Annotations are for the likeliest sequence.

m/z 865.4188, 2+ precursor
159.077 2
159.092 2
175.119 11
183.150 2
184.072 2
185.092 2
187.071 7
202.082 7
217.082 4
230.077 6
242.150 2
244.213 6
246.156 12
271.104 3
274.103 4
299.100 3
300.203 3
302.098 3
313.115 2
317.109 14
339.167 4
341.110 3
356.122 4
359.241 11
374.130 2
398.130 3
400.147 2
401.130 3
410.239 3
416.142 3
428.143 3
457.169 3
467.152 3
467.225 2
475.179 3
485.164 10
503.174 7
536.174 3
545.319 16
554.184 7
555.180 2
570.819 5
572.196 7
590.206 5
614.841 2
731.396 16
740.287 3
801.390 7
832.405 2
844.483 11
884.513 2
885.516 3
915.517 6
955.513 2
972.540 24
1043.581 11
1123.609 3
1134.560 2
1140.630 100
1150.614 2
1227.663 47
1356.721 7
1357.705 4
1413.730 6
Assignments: GE-CO internal = 159.08, imm. W = 159.09, y1 = 175.12, b3-H2O = 184.07, SP internal = 185.09, GE internal = 187.07, b3 = 202.08, ES internal = 217.08, GGD internal = 230.08, GAL internal = 242.15, y2 = 246.16, GES internal = 274.10, b4-H2O = 299.10, DGE internal = 302.10, b4 = 317.11, b5-H2O = 356.12, y3 = 359.24, b5 = 374.13, PAGAL internal = 410.24, a6 = 475.18, b6-H2O = 485.16, b6 = 503.17, y4 = 545.32, y10^2+ = 570.82, b7-H2O = 572.20, b7 = 590.21, y5 = 731.40, b9-H2O = 740.29, y6 = 844.48, y7 = 915.52, y8-NH3 = 955.51, y8 = 972.54, y9 = 1043.58, y10-NH3 = 1123.61, y10 = 1140.63, y11 = 1227.66, y13 = 1413.73
Candidate sequences:
1) SGGDGESPAGALWWLAR, very strong, 99%
Modified residues: none | Theoretical neutral mass: 1728.8220 Da | Mass error: +0.6 ppm | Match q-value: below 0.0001 | Protein's organism: Entamoeba histolytica | Neutral mass: 1728.823 Da | Residues the ladder does not order: S1-G3

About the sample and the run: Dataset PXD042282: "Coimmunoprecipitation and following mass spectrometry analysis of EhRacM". Taxonomy: Entamoeba histolytica HM-1:IMSS. Cleaved with trypsin. Instrument: Orbitrap Fusion Lumos.